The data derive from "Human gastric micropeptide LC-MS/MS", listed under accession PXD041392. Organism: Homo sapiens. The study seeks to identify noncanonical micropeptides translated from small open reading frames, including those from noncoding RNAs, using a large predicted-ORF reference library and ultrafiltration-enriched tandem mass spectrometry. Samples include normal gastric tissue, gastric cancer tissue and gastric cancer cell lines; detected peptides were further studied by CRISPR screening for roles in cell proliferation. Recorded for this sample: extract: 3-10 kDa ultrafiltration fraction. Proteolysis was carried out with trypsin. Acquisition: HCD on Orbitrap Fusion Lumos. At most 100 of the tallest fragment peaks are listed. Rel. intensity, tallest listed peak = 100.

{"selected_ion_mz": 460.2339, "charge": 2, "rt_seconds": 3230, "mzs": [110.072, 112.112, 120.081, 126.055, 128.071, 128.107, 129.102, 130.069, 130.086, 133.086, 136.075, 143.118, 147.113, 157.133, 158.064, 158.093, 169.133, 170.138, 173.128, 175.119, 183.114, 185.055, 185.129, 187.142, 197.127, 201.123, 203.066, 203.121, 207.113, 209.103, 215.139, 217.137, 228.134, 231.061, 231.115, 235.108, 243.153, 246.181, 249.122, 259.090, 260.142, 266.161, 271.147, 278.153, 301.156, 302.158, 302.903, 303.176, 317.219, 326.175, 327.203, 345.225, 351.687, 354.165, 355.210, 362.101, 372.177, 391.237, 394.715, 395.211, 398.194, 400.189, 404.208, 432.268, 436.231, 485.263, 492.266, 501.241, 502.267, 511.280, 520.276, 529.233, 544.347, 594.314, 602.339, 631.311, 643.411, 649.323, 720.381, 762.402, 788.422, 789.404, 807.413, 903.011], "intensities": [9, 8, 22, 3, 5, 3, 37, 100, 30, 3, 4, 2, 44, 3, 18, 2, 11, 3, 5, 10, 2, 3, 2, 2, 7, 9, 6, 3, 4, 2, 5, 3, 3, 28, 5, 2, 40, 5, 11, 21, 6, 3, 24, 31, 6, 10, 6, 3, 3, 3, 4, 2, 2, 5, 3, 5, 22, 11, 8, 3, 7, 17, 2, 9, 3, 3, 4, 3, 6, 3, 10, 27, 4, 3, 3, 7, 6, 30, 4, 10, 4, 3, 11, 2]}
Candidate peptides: {"[+26.0157]-MLEEIMK": "90%"}
Calculated monoisotopic mass: 918.4555 Da
Mass error: -2.4 ppm
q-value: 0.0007
Organism: Homo sapiens
Neutral mass: 918.453 Da
Marked peaks: {"129.102": "y1-18", "130.069": "a1", "130.086": "y1-17", "147.113": "y1", "158.064": "b1", "243.153": "a2", "259.090": "int. EE", "260.142": "y2-18", "271.147": "b2", "278.153": "y2", "354.165": "int. LEE-18", "372.177": "int. LEE", "391.237": "y3", "400.189": "b3", "485.263": "int. LEEI", "502.267": "y4-18", "520.276": "y4", "529.233": "b4", "631.311": "y5-18", "649.323": "y5", "762.402": "y6"}